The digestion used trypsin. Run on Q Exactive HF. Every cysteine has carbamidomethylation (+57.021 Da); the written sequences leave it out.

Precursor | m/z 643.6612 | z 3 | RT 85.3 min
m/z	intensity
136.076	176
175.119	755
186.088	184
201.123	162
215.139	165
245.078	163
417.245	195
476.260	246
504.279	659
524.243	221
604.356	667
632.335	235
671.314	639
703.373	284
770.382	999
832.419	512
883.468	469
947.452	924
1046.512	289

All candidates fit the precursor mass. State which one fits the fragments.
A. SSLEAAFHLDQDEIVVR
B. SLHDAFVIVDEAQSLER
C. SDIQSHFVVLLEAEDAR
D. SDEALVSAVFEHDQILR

Select B (SLHDAFVIVDEAQSLER). Count of matched b and y ions: 1 for A, 13 for B, 1 for C and 1 for D.

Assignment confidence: near certain, 99%
Interpreted peaks: 770.382 [b7], 947.452 [y8], 175.119 [y1], 504.279 [y4], 671.314 [b6], 832.419 [y7], 883.468 [b8], 1046.512 [y9], 703.373 [y6], 632.335 [y5], 524.243 [b5], 417.245 [y3], 245.078 [internal-DE], 201.123 [b2]